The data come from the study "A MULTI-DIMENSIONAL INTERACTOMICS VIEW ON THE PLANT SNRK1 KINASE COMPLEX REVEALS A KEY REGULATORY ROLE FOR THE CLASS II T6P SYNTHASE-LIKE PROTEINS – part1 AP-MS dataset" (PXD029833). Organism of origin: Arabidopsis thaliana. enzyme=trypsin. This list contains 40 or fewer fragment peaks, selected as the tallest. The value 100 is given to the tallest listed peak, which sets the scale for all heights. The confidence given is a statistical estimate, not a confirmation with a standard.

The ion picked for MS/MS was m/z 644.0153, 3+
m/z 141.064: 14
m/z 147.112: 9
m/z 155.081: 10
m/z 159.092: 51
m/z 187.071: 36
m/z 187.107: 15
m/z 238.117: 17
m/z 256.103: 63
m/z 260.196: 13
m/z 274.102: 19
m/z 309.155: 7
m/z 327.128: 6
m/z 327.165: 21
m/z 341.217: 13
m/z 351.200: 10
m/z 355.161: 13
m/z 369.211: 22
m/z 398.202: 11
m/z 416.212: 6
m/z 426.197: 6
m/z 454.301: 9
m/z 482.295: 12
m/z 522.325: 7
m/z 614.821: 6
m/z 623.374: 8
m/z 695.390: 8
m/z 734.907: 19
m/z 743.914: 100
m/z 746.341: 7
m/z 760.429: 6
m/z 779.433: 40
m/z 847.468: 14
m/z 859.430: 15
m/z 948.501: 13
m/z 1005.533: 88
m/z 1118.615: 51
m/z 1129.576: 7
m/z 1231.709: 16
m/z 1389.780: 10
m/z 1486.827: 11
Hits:
- GESVAPGTLLGTSHTYVIK	99%
Modifications: none | Monoisotopic mass: 1929.0207 Da | Intensity explained: 70% | Cleavages seen: 15 of 18 | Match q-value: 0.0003 | Observed mass: 1929.024 Da | Residues the ladder does not order: G1-E2, G7-T8, Y16-V17
Matched peaks:
mz,ion
743.91,y14^2
1005.53,y9
1118.62,y10
779.43,y15^2
187.07,b2
369.21,internal PGTL
327.17,internal APGT
734.91,y14-H2O^2
274.10,b3
1231.71,y11
187.11,internal SV
847.47,y7
355.16,b4-H2O
948.50,y8
260.20,y2
482.30,internal PGTLL
1486.83,y14
155.08,internal PG
1389.78,y13
147.11,y1
695.39,y13^2
623.37,y5
522.33,y4
760.43,y6
426.20,b5-H2O